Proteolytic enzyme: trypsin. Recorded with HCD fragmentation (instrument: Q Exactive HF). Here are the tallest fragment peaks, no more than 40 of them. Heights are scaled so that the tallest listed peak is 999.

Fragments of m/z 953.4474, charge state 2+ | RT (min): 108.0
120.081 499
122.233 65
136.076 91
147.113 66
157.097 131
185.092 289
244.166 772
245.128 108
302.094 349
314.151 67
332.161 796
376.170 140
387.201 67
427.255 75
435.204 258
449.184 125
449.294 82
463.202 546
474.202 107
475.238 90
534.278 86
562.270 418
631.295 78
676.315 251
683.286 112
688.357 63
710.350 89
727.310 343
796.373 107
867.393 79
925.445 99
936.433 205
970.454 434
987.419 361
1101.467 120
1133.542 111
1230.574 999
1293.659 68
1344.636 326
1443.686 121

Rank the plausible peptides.
SPFMVNPYPYFGFDPK
Confidence: confident, 98%

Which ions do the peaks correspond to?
{"120.08": "F immonium", "136.08": "Y immonium", "147.11": "y1", "157.10": "a2", "185.09": "b2", "244.17": "y2", "245.13": "int(PF)", "314.15": "b3-H2O", "332.16": "b3", "376.17": "int(PFM)", "435.20": "a4", "463.20": "b4", "475.24": "int(PFMV)", "534.28": "a5", "562.27": "b5", "676.32": "b6", "710.35": "y6", "727.31": "int(PYFGFD)", "936.43": "b8", "970.45": "y8", "1133.54": "y9", "1230.57": "y10", "1344.64": "y11", "1443.69": "y12"}

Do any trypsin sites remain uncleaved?
No missed cleavages.